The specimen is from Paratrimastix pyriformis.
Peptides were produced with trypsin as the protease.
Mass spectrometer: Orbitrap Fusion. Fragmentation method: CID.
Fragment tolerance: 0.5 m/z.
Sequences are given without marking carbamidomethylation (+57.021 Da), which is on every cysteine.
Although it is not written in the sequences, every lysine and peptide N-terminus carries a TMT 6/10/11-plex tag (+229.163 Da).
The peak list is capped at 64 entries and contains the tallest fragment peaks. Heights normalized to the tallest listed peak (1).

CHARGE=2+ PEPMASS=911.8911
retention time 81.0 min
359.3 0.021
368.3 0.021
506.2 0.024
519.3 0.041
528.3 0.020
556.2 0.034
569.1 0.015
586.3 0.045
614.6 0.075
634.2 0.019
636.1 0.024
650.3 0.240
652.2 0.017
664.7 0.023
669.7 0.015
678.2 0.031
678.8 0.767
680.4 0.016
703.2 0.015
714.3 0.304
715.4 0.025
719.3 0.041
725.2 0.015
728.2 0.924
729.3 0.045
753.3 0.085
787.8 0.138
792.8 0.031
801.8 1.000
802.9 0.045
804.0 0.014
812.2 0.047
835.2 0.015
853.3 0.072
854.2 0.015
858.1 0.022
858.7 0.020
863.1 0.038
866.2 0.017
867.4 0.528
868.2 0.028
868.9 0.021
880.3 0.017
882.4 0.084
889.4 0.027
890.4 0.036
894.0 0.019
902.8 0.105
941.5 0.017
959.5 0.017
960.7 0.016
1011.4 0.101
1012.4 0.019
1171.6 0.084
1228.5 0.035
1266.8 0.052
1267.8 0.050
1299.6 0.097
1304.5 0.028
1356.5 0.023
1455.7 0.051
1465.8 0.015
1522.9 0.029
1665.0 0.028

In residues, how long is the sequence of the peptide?
14 residues long.

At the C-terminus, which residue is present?
A, that is, alanine.

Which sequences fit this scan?
ECPHEECGAGVFMA, 0.99

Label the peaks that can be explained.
{"801.8": "b12^2+", "728.2": "b11^2+", "678.8": "b10^2+", "867.4": "b13^2+", "650.3": "b9^2+", "902.8": "precursor-H2O^2+", "1011.4": "b6", "1299.6": "b9", "753.3": "b4", "1171.6": "b7", "882.4": "b5", "1455.7": "b11", "812.2": "y8", "519.3": "b2", "1228.5": "b8", "1304.5": "y12", "506.2": "y5-H2O", "1356.5": "b10", "359.3": "b1", "368.3": "y3", "1012.4": "b6 M+1"}

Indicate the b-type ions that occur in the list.
b1, b2, b4, b5, b6, b7, b8, b9, b10, b11, b12 and b13.

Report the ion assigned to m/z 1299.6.
m/z: 1299.6 | Ion: b9 | Description: the first 9 residues (ECPHEECGA), charge 1+

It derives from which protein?
40S ribosomal protein S27a (PAPYR_4558, A0ABQ8UM12), residues 64 to 77.